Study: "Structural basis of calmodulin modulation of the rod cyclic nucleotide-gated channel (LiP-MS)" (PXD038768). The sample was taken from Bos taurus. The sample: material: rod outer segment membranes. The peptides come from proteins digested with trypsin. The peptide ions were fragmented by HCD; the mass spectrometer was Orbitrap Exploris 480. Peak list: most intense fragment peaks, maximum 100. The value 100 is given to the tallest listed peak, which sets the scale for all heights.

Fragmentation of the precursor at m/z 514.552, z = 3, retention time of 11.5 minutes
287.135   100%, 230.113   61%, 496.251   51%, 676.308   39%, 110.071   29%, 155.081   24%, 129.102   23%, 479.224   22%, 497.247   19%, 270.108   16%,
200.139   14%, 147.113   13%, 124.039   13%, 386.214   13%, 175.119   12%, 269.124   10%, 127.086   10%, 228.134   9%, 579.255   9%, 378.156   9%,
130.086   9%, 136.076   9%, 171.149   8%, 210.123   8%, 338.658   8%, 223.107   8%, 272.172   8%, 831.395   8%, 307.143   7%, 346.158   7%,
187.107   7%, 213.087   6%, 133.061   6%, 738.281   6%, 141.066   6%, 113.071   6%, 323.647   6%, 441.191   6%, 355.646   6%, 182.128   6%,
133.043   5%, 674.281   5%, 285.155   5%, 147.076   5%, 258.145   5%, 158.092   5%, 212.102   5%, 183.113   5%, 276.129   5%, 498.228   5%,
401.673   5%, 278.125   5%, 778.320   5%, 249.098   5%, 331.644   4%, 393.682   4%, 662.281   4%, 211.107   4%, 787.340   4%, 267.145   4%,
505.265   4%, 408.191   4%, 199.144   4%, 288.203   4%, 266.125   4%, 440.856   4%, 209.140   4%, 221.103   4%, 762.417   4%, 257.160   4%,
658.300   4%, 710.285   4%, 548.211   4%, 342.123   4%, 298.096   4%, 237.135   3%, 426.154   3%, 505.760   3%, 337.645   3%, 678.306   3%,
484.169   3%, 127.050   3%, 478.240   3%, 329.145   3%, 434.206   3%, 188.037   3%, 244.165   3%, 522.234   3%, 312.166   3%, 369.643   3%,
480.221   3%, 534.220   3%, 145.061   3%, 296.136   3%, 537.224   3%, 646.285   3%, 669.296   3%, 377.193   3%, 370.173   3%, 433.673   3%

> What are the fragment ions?
147.11 y1, 307.14 y2, 408.19 y3, 522.23 y4, 579.26 y5, 676.31 y6, 338.66 y6²⁺, 669.30 y11²⁺, 342.12 b3, 441.19 b4, 738.28 b6, 369.64 b6²⁺, 433.67 b7²⁺, 129.10 y1-H2O, 130.09 y1-NH3, 658.30 y6-H2O, 787.34 y7-NH3, 393.68 y7-H2O²⁺, 141.07 b2-CH4SO, 278.13 b3-CH4SO, 377.19 b4-CH4SO, 537.22 b5-CH4SO, 674.28 b6-CH4SO, 710.29 a6, 110.07 H immonium, 133.04 C(cam) immonium

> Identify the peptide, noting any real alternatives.
* GM(+15.99)HVC(+57.02)HQPGNTC(+57.02)K (confidence 99%)

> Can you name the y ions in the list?
y1, y2, y3, y4, y5, y6 and y11.

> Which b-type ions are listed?
b3, b4, b6 and b7.

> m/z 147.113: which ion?
The ion observed at m/z 147.113 is y1. It represents the last residue (K), charge 1+.

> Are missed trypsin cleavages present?
None present.